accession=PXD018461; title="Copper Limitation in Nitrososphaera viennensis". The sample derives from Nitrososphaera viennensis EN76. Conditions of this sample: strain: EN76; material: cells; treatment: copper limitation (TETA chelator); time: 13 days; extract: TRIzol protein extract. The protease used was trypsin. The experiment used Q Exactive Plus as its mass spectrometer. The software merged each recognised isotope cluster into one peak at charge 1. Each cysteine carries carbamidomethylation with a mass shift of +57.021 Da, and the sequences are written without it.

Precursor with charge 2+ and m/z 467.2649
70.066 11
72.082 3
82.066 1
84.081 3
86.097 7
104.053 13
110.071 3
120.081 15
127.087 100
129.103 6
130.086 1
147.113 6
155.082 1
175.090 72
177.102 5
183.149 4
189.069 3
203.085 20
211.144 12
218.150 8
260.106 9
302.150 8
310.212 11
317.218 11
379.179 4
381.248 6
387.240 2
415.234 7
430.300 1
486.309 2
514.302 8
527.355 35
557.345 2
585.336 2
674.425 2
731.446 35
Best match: AMGFPLVAK
P(correct): 99%
Alternatives: none
PTMs: none
Chemical formula: C44H72N10O10S
Mass error: -0.1 ppm
Bonds covered: 7 of 8
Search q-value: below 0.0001
Observed mass: 932.515 Da
Peak assignments: 70.066 P immonium | 72.082 V immonium | 84.081 K-17 immonium | 86.097 L/I immonium | 104.053 M immonium | 120.081 F immonium | 129.103 y1-18 | 130.086 y1-17 | 147.113 y1 | 175.090 a2 | 183.149 int PL-28 | 189.069 int MG | 203.085 b2 | 211.144 int PL | 218.150 y2 | 260.106 b3 | 302.150 int GFP | 310.212 int PLV | 317.218 y3 | 381.248 int PLVA | 415.234 int GFPL | 430.300 y4 | 527.355 y5 | 674.425 y6 | 731.446 y7